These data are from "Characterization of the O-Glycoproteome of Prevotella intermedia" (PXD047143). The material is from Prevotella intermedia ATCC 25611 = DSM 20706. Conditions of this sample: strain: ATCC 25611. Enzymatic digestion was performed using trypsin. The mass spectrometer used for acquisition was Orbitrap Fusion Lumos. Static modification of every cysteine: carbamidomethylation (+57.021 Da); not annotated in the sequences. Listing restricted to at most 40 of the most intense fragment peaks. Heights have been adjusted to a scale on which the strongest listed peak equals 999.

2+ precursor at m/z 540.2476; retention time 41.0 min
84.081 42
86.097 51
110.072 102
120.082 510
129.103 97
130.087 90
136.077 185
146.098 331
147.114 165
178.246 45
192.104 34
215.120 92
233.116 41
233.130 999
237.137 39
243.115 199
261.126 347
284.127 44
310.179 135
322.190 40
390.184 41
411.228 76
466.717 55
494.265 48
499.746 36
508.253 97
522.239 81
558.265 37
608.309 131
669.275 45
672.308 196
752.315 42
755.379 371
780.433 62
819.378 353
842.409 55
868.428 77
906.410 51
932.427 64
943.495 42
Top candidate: (+26)-FSFNM(ox)TYK
Probability: 0.75
Observed mass: 1078.481 Da
Matched peaks: 147.114: y1, 310.179: y2, 411.228: y3, 558.265: y4, 672.308: y5, 819.378: y6, 906.410: y7, 261.126: b2, 522.239: b4, 669.275: b5, 129.103: y1-H2O, 130.087: y1-NH3, 494.265: y4-CH4SO, 608.309: y5-CH4SO, 755.379: y6-CH4SO, 842.409: y7-CH4SO, 243.115: b2-H2O, 390.184: b3-H2O, 752.315: b6-H2O, 146.098: a1, 233.130: a2, 508.253: parent-CH4SO^2+, 84.081: imm(K-NH3), 120.082: imm(F), 136.077: imm(Y)